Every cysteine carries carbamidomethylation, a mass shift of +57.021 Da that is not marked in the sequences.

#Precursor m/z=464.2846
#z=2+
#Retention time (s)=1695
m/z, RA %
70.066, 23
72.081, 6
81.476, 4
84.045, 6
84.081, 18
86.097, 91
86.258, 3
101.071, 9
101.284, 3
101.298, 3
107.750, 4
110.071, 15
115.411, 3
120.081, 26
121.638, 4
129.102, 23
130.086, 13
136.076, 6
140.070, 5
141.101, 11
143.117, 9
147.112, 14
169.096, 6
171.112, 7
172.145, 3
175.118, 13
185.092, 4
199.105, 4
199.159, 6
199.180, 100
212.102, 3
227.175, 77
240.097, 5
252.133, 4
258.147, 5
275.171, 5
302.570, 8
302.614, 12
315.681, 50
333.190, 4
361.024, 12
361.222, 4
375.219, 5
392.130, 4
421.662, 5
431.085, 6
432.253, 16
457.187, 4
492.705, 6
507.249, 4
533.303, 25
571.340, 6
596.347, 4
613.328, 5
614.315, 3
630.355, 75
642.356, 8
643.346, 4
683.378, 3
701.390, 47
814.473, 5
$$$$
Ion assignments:
y1 +R: 175.118
y3 +SV: 361.222
y4 +A: 432.253
y5 +T: 533.303
y6 +P: 630.355
y6++: 315.681
y7 +A: 701.390
y8 +L: 814.473
b2 +LL: 227.175
y5-H2O++: 258.147
y6-NH3: 613.328
y7-H2O: 683.378
a2: 199.180
AP-CO internal: 141.101
AP internal: 169.096
PT-CO internal: 171.112
PT internal: 199.105
imm. P: 70.066
imm. V: 72.081
imm. L/I: 86.097
Top hit: LLAPTASVR
How sure: firm, 99%
Modifications: none | Chemical formula: C41H74N12O12 | Calculated mass: 926.5549 Da | Error: -0.3 ppm | Intensity explained: 66% | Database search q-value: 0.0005 | Species: Aspergillus brasiliensis | Observed mass: 926.555 Da

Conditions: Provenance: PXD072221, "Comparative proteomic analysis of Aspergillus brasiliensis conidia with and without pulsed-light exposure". Sample from Aspergillus brasiliensis CBS 101740. Experimental condition: strain: CBS 101740; material: conidia; treatment: untreated control; dose: 0 J/cm2. The digest was prepared with trypsin. Acquired on Q Exactive HF.